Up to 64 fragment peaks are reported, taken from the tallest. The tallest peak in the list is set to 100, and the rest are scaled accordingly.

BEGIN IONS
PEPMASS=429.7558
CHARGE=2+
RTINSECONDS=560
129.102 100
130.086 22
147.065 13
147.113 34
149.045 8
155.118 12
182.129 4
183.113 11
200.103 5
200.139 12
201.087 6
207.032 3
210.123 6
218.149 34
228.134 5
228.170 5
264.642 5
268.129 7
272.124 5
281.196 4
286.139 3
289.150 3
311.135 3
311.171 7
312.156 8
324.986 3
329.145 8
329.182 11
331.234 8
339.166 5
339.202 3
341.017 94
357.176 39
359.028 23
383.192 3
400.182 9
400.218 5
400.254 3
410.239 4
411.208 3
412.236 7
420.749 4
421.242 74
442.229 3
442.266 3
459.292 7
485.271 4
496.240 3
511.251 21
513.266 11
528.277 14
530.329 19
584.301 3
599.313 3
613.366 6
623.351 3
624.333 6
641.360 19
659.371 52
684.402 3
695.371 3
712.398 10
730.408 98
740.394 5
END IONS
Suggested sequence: KAEAQIAK
Est. probability: 99%
Not ruled out: n/a
Modifications: none
Precursor mass error: -0.0 ppm
Cleavages seen: 7 of 7
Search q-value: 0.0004
Taxon: Escherichia coli
Peptide ends: one end was not made by the enzyme
Residues the ladder does not order: none
What each peak is:
* 147.113 = y1
* 218.149 = y2
* 331.234 = y3
* 459.292 = y4
* 530.329 = y5
* 659.371 = y6
* 730.408 = y7
* 200.139 = b2
* 329.182 = b3
* 400.218 = b4
* 528.277 = b5
* 264.642 = b5^2
* 641.360 = b6
* 712.398 = b7
* 129.102 = y1-18
* 130.086 = y1-17
* 442.266 = y4-17
* 182.129 = b2-18
* 183.113 = b2-17
* 311.171 = b3-18
* 312.156 = b3-17
* 383.192 = b4-17
* 511.251 = b5-17
* 623.351 = b6-18
* 624.333 = b6-17
* 695.371 = b7-17
* 613.366 = a6
* 684.402 = a7
* 420.749 = precursor-18^2
* 421.242 = precursor-17^2
* 200.103 = internal AQ
* 201.087 = internal AE
* 272.124 = internal AEA
* 311.135 = internal EAQ-18
* 329.145 = internal EAQ
* 400.182 = internal AEAQ
* 442.229 = internal EAQI

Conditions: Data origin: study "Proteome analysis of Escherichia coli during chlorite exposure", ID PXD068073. The material is from Escherichia coli. Escherichia coli Spy chaperone was purified and analysed by mass spectrometry for methionine oxidation. Purified Spy was left untreated, oxidised in vitro with H2O2, or oxidised and then treated with MsrP. The design tests whether MsrP reduces Spy methionine sulfoxide. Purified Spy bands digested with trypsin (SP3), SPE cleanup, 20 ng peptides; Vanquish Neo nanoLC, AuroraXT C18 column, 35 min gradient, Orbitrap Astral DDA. The proteins were cleaved with trypsin. Which instrument? Orbitrap Astral.